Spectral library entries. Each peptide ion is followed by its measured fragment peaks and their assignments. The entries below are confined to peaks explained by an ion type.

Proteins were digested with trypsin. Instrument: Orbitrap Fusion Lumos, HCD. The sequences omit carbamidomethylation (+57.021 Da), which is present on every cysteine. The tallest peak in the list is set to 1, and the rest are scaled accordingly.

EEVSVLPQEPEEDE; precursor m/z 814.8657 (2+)
1) 148.061 ... 0.146 y1
2) 231.098 ... 0.082 a2
3) 241.082 ... 0.201 b2-H2O
4) 245.077 ... 0.079 y2-H2O
5) 259.093 ... 0.410 b2
6) 263.088 ... 0.146 y2
7) 338.136 ... 0.148 int(EPE-H2O)
8) 340.151 ... 0.112 b3-H2O
9) 355.162 ... 0.619 int(PQE)
10) 356.146 ... 0.299 int(EPE)
11) 358.162 ... 0.193 b3
12) 374.120 ... 0.084 y3-H2O
13) 427.183 ... 0.442 b4-H2O
14) 445.194 ... 0.104 b4
15) 468.246 ... 0.060 int(LPQE)
16) 471.173 ... 0.225 int(PEED)
17) 484.204 ... 0.063 int(QEPE)
18) 516.270 ... 0.060 a5
19) 526.251 ... 0.330 b5-H2O
20) 544.259 ... 0.070 b5
21) 581.258 ... 0.144 int(PQEPE)
22) 600.218 ... 0.149 y5-H2O
23) 618.226 ... 1.000 y5
24) 710.301 ... 0.126 int(PQEPEE)
25) 972.382 ... 0.437 y8
Reliability: 0.99

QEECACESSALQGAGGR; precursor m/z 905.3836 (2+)
1) 133.043 ... 0.232 imm C(cam)
2) 175.119 ... 0.168 y1
3) 230.114 ... 0.205 a2
4) 240.098 ... 0.245 b2-H2O
5) 241.082 ... 0.337 b2-NH3
6) 258.109 ... 0.336 b2
7) 289.163 ... 0.281 y3
8) 369.141 ... 0.171 b3-H2O
9) 387.151 ... 0.218 b3
10) 417.221 ... 0.504 y5
11) 545.281 ... 0.295 y6
12) 658.366 ... 0.334 y7
13) 729.405 ... 0.258 y8
14) 816.432 ... 0.357 y9
15) 896.370 ... 0.340 precursor-H2O++
16) 903.466 ... 0.760 y10
17) 1032.509 ... 0.553 y11
18) 1192.537 ... 1.000 y12
19) 1263.575 ... 0.629 y13
20) 1423.606 ... 0.490 y14
21) 1552.652 ... 0.341 y15
Reliability: 0.99

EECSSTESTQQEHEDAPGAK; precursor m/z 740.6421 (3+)
1) 129.103 ... 0.294 y1-H2O
2) 130.087 ... 0.165 y1-NH3
3) 133.043 ... 0.666 imm C(cam)
4) 147.113 ... 0.217 y1
5) 218.150 ... 0.143 y2
6) 231.098 ... 0.523 a2
7) 241.082 ... 0.546 b2-H2O
8) 259.093 ... 0.280 b2
9) 372.225 ... 1.000 y4
10) 401.113 ... 0.515 b3-H2O
11) 443.261 ... 0.506 y5
12) 558.290 ... 0.154 y6
13) 596.276 ... 0.177 y11-H2O++
14) 596.769 ... 0.141 y11-NH3++
15) 655.805 ... 0.225 y12++
16) 687.334 ... 0.171 y7
17) 699.322 ... 0.313 y13++
18) 754.841 ... 0.157 y14-H2O++
19) 814.367 ... 0.236 y15++
20) 824.394 ... 0.494 y8
21) 857.880 ... 0.202 y16++
22) 953.438 ... 0.224 y9
23) 1081.492 ... 0.285 y10
24) 1192.522 ... 0.160 y11-NH3
25) 1397.628 ... 0.198 y13
Reliability: 0.99